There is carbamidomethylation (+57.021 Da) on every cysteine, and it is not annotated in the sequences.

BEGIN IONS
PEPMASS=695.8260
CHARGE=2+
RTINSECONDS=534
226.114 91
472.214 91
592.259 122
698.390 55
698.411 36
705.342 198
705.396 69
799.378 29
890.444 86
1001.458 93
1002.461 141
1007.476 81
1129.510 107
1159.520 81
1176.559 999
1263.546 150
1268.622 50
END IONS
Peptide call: DVNGDGKLDSQDK (firm)
Modifications: none
Calculated mass: 1389.6372 Da
Share of listed intensity explained: 68%
Taxon: Flavobacterium johnsoniae
Stretches of unproven order: D1-V2, N3-D5, G6-K7, D9-S10, D12-K13
Matched peaks:
mz,ion
592.259,y5
705.342,y6
890.444,y8
1001.458,b10
1129.510,b11
1159.520,y11-NH3
1176.559,y11

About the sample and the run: The sample is from Flavobacterium johnsoniae. Recorded for this sample: medium: CYE medium. The peptides result from digestion with trypsin. The mass spectrometer used for acquisition was timsTOF Pro.